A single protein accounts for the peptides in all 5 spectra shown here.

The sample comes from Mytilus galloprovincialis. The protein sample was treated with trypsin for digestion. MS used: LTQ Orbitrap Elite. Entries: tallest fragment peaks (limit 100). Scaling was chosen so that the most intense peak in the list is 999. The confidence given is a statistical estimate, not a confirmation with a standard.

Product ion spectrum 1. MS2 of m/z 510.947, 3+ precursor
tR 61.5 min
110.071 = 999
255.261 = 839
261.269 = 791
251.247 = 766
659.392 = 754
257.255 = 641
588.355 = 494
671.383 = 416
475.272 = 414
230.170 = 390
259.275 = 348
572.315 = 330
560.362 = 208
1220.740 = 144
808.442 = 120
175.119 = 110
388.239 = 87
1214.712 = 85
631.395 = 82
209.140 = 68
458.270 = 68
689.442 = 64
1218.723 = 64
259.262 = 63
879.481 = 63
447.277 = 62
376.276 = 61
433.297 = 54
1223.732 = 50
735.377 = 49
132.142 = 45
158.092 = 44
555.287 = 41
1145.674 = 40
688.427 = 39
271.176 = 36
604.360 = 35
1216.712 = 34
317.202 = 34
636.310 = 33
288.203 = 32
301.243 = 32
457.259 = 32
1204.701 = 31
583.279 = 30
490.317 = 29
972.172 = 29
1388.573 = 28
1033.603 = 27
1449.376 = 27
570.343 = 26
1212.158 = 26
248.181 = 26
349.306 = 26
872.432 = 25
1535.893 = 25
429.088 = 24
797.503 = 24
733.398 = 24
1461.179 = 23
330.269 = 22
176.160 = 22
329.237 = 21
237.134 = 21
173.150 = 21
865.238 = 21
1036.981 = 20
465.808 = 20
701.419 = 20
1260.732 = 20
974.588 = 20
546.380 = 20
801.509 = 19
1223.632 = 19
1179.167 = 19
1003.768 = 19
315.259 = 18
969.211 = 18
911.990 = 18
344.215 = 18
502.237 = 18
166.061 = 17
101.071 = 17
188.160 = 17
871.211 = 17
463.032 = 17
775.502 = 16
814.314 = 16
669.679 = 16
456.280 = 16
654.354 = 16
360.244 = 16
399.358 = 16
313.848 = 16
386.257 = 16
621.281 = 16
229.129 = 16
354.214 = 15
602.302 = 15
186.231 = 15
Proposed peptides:
* (+229.16)-SASLAHVNSM(+15.99)LR, probability 0.99
Peak assignments:
imm. H: 110.071
b5: 659.392
b4: 588.355
y6-CH4SO: 671.383
b3: 475.272
intact tag: 230.170
y5-CH4SO: 572.315
a4: 560.362
y7-CH4SO: 808.442
y1: 175.119
b2: 388.239
a5: 631.395
y4-CH4SO: 458.270
y8-CH4SO: 879.481
a3: 447.277
y6: 735.377
y1-NH3: 158.092
y2-NH3: 271.176
b1: 317.202
y5: 636.310
y2: 288.203
b3-H2O: 457.259
b4-H2O: 570.343
y7: 872.432
a2: 360.244

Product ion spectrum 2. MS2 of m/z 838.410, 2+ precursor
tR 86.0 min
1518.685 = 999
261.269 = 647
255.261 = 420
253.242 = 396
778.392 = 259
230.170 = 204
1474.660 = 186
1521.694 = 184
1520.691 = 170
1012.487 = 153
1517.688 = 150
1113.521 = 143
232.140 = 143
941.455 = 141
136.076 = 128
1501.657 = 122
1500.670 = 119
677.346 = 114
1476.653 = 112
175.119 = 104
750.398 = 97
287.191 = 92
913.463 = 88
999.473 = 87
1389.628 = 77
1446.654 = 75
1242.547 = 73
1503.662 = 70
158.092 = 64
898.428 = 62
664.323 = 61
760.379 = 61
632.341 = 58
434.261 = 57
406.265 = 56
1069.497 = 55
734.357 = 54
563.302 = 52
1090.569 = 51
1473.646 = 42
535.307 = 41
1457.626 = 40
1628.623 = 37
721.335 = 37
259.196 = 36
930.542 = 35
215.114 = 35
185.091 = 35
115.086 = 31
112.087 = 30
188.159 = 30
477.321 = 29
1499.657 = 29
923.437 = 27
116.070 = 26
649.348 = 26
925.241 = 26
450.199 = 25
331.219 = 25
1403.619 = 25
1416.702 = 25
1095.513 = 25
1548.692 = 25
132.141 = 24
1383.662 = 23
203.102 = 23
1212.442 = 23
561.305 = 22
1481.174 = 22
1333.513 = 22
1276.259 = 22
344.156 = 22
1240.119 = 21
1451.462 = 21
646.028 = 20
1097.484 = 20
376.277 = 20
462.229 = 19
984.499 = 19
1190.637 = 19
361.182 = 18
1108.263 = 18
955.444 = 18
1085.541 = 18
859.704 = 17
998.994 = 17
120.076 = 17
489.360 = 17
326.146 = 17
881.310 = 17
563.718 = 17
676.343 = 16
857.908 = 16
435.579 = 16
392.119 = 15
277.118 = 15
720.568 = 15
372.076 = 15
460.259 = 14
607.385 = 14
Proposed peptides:
* (+229.16)-GFENTYATTTEGR, probability 0.99
Peak assignments:
b5: 778.392
intact tag: 230.170
b7: 1012.487
y2: 232.140
b6: 941.455
imm. Y: 136.076
b4: 677.346
y1: 175.119
a5: 750.398
b1: 287.191
a6: 913.463
y9: 999.473
y12: 1389.628
y1-NH3: 158.092
y8: 898.428
y6: 664.323
b5-H2O: 760.379
b2: 434.261
a2: 406.265
b3: 563.302
a3: 535.307
a1: 259.196
y2-NH3: 215.114
imm. R-NH3: 112.087
b6-H2O: 923.437
a4: 649.348
internal-NTYA: 450.199
y3-NH3: 344.156
y4: 462.229
a7: 984.499
y3: 361.182

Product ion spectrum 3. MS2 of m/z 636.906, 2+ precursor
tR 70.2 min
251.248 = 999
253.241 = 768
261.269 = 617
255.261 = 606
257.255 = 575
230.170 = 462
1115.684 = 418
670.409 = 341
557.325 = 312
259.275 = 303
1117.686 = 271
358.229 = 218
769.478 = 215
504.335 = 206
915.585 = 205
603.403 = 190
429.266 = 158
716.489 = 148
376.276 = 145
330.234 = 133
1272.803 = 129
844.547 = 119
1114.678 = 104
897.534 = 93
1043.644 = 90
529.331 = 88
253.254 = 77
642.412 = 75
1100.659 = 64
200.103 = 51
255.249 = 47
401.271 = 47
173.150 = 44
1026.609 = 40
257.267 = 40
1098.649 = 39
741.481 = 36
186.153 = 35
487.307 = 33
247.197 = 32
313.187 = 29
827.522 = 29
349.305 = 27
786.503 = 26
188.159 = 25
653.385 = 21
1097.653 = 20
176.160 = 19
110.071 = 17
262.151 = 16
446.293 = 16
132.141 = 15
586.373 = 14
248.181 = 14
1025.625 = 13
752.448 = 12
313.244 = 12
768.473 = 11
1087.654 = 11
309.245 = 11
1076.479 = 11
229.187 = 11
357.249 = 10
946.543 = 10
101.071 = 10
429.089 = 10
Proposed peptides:
* (+229.16)-QAQLVQK(+229.16), probability 0.99
Peak assignments:
intact tag: 230.170
b4: 670.409
b3: 557.325
b1: 358.229
b5: 769.478
y2: 504.335
y6: 915.585
y3: 603.403
b2: 429.266
y4: 716.489
y1: 376.276
a1: 330.234
parent: 1272.803
y5: 844.547
b6: 897.534
a3: 529.331
a4: 642.412
a2: 401.271
a5: 741.481
y2-NH3: 487.307
internal-AQL: 313.187
y5-NH3: 827.522
b4-NH3: 653.385
y3-NH3: 586.373
b5-NH3: 752.448
imm. Q: 101.071

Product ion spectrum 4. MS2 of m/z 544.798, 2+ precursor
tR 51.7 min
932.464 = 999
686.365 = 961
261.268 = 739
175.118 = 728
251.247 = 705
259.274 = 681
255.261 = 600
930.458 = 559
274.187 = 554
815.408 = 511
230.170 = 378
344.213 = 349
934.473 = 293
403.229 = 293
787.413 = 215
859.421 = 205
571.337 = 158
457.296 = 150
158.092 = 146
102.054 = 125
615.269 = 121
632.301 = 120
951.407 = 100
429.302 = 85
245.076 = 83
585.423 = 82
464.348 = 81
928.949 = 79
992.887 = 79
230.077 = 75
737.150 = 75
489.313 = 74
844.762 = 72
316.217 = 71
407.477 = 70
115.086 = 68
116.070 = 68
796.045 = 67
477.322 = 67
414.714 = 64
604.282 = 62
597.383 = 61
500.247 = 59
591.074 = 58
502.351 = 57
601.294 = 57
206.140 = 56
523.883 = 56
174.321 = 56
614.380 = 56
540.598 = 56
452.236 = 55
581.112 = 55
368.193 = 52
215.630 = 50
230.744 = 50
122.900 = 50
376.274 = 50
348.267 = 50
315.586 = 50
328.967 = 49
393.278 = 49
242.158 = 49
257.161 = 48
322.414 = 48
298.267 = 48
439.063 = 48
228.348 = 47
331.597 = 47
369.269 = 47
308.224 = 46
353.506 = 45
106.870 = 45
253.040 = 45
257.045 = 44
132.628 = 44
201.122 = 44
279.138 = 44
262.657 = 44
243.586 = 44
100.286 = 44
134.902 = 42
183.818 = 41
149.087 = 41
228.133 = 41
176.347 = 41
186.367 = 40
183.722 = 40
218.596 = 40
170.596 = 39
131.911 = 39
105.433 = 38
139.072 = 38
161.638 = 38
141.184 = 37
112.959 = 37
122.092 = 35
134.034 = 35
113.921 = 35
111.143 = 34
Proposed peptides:
* (+229.16)-NINDEVR, probability 0.98
Peak assignments:
b4: 686.365
y1: 175.118
y2: 274.187
b5: 815.408
intact tag: 230.170
b1: 344.213
y3: 403.229
a5: 787.413
b3: 571.337
b2: 457.296
y1-NH3: 158.092
imm. E: 102.054
y5-NH3: 615.269
y5: 632.301
a2: 429.302
a1: 316.217
y4-H2O: 500.247
y2-NH3: 257.161

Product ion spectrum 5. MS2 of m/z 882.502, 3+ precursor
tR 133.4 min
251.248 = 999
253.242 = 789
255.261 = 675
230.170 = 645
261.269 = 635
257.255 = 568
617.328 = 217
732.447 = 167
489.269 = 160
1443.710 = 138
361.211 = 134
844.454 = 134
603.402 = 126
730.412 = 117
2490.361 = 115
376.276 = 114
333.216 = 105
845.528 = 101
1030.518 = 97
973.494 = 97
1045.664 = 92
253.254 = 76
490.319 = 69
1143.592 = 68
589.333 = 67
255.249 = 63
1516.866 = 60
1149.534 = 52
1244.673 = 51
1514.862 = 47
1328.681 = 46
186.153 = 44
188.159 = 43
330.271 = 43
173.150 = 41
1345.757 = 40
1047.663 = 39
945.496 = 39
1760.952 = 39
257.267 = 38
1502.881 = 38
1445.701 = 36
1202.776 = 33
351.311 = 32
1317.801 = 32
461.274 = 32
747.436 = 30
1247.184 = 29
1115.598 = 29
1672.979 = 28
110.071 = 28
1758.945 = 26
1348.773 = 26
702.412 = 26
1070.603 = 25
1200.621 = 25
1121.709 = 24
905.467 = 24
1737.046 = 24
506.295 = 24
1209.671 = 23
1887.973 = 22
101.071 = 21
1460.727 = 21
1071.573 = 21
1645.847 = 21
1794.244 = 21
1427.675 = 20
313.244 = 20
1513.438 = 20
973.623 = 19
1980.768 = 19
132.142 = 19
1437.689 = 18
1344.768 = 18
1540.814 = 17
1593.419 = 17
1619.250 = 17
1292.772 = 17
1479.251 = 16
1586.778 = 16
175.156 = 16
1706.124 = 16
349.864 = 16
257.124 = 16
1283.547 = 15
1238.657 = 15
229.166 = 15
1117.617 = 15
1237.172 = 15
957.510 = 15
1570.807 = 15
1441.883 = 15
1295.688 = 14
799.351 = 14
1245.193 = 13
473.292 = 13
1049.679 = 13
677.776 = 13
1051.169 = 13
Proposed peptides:
* (+229.16)-MQQLNEGLGQDK(+229.16)IELNK(+229.16), probability 0.99
Peak assignments:
intact tag: 230.170
b3: 617.328
y4: 732.447
b2: 489.269
b11: 1443.710
b1: 361.211
b5: 844.454
y3: 603.402
b4: 730.412
y1: 376.276
a1: 333.216
y5: 845.528
b7: 1030.518
b6: 973.494
y2: 490.319
b8: 1143.592
a3: 589.333
b10: 1328.681
a6: 945.496
y9: 1502.881
y6: 1202.776
y7: 1317.801
a2: 461.274
y11: 1672.979
a4: 702.412
y15-NH3++: 1070.603
b9: 1200.621
imm. Q: 101.071
y2-NH3: 473.292

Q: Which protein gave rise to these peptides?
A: Rootletin (MGAL_10B030738, A0A8B6DTX0).